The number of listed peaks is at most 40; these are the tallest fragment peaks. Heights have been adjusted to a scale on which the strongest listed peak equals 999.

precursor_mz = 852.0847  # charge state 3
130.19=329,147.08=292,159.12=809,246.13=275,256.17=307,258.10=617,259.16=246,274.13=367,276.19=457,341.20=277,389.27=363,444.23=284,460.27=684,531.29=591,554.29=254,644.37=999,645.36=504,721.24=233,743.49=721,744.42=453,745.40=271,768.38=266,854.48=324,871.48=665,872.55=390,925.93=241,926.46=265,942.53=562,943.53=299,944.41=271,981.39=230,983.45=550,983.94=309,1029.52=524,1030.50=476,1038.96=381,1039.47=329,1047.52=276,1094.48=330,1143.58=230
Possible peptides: not identified
Observed mass: 2553.232 Da

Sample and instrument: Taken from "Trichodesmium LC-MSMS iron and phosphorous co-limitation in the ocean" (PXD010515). Species: Trichodesmium erythraeum IMS101. Experimental condition: strain: IMS101. The peptides come from proteins digested with trypsin. Acquisition was done on Orbitrap Fusion. Fragment masses are of low resolution, good to about 0.5 m/z.